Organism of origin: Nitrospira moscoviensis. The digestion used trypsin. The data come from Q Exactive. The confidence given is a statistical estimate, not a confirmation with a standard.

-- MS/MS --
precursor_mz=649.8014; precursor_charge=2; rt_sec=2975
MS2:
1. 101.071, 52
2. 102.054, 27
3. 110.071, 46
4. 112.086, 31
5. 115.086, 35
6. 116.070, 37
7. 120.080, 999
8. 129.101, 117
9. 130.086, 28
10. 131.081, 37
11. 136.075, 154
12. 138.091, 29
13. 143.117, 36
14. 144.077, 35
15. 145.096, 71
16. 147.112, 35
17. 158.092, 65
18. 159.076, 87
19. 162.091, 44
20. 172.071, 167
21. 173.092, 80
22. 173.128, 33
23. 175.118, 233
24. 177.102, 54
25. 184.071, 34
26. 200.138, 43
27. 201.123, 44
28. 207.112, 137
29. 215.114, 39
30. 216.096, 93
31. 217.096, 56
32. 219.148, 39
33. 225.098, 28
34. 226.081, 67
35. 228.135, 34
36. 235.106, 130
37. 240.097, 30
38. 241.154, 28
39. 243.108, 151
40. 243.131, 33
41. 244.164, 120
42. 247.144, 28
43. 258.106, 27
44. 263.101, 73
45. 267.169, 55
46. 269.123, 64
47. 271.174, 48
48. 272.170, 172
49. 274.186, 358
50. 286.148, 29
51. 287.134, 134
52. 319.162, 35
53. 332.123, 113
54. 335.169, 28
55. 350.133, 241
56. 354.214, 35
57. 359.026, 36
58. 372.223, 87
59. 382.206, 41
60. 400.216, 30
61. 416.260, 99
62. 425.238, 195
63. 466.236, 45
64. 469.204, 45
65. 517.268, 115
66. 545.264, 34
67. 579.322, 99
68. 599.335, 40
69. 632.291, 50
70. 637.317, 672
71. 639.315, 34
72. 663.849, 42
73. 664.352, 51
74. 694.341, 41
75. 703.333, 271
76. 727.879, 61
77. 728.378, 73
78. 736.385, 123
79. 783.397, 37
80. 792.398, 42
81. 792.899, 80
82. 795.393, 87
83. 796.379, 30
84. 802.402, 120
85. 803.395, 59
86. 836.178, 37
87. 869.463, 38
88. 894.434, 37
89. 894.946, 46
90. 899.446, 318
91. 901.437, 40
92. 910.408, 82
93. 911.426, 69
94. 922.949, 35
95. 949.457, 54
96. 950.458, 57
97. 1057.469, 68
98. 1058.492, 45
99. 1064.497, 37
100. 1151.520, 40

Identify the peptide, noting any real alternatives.
FSDFVADQDVR
Estimated confidence: almost certain, 99%

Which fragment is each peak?
* 120.080 = F immonium
* 274.186 = y2
* 703.333 = y6
* 350.133 = b3
* 175.118 = y1
* 207.112 = a2
* 235.106 = b2
* 802.402 = y7
* 517.268 = y4
* 332.123 = b3-H2O
* 158.092 = y1-NH3
* 950.458 = y8 M+1
* 217.096 = b2-H2O
* 949.457 = y8
* 101.071 = Q immonium
* 632.291 = y5
* 466.236 = y8-H2O²⁺
* 1151.520 = y10
* 1064.497 = y9
* 112.086 = R-NH3 immonium

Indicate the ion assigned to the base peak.
The ion observed at m/z 120.080 is F immonium. It represents the immonium ion of phenylalanine.

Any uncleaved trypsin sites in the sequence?
No site was missed.

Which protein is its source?
Putative CRISPR-associated protein Cas8a1/Csx13 (NITMOv2_1505, A0A0K2GAE4), residues 342 to 352.

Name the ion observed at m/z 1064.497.
At m/z 1064.497 the ion is y9, which denotes the last 9 residues (DFVADQDVR), charge 1+.